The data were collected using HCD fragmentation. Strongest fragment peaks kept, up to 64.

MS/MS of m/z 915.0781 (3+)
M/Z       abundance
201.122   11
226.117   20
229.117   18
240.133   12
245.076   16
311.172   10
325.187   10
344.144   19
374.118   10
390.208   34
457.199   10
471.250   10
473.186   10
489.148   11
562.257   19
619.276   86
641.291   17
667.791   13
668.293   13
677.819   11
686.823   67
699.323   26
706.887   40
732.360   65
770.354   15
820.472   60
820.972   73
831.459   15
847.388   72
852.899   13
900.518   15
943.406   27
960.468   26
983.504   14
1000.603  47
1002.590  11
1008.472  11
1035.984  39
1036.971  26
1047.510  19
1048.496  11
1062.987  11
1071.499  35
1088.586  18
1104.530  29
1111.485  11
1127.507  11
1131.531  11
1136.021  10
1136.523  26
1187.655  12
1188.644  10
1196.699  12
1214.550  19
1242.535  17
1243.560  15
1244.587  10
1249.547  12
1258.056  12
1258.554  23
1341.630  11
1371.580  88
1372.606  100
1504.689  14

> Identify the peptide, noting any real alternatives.
LDDEEAGGRPAMEPGNGSLDLGGDSAGR
Certainty: 0.99

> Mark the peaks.
a2 201.122, b2 229.117, int. DE 245.076, b3 344.144, int. DEE 374.118, y4 390.208, b4 473.186, int. DDEE 489.148, y6 562.257, y7 619.276, y15-H2O^2 677.819, y15^2 686.823, y8 732.360, y9 847.388, b9 943.406, y10 960.468, y22^2 1035.984, y11 1047.510, y23^2 1071.499, y12 1104.530, y24-NH3^2 1127.507, y24^2 1136.021, y24^2 13C 1136.523, a12 1214.550, b12 1242.535, y26-NH3^2 1249.547, y26^2 1258.056, y14-NH3 1258.554, b13 1371.580

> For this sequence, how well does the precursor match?
Theoretical m/z 915.0790; mass error -1.0 ppm.

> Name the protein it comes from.
Heterogeneous nuclear ribonucleoprotein U (HNRNPU, Q00839), residues 42 to 69.

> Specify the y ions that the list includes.
y4, y6, y7, y8, y9, y10, y11, y12, y15, y22, y23, y24 and y26.